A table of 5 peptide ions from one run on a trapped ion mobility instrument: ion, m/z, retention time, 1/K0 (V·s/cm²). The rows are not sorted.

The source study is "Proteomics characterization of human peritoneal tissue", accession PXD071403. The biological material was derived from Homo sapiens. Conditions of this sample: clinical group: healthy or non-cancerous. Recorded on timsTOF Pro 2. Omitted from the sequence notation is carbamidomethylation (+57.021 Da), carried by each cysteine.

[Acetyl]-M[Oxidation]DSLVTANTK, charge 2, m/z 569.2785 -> 1/K0 0.904, RT 26.4 min
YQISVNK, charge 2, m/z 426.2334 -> 1/K0 0.764, RT 16.2 min
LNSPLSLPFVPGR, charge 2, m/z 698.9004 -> 1/K0 0.962, RT 69.7 min
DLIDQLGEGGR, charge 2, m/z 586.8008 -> 1/K0 0.866, RT 54.1 min
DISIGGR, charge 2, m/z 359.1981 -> 1/K0 0.731, RT 17.6 min